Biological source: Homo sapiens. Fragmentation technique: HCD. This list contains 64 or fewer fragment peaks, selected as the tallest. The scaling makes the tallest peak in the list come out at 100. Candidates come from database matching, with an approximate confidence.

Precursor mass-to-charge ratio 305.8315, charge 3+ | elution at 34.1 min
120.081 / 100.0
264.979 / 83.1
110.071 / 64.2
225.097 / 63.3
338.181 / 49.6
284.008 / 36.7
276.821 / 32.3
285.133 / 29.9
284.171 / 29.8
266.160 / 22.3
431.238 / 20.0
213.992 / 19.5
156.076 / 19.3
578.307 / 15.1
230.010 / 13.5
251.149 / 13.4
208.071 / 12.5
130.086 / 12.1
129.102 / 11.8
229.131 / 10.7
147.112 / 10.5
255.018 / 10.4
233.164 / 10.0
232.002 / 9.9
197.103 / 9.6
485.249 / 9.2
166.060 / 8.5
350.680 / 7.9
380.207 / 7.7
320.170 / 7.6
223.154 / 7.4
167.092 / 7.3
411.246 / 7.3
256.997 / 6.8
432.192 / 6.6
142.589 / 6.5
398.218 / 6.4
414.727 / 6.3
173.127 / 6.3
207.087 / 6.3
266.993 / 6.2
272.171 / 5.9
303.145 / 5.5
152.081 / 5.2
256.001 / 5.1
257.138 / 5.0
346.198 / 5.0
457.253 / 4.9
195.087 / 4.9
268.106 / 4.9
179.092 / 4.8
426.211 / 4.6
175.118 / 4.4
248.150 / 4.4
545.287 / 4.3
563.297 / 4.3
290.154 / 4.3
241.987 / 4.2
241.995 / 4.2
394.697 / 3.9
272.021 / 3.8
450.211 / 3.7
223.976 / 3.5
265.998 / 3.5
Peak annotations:
imm(H)	110.071
imm(F)	120.081
y1-H2O	129.102
y1-NH3	130.086
y2²⁺	142.589
y1	147.112
a2	197.103
b2-H2O	207.087
internal-HL-CO	223.154
b2	225.097
internal-HL	251.149
internal-FH-CO	257.138
y2-H2O	266.160
y6³⁺	276.821
y2	284.171
internal-FH	285.133
b3-H2O	320.170
b3	338.181
y5²⁺	346.198
internal-HLF	398.218
y6²⁺	414.727
y3	431.238
a4	457.253
b4	485.249
internal-HLFF	545.287
y4	578.307
Interpretation: SHLFFHK
Probability correct: 99%
Modified residues: none | Theoretical neutral mass: 914.4763 Da | Protein match: Ubiquitin carboxyl-terminal hydrolase 7 (USP7, Q93009) | Observed mass: 914.473 Da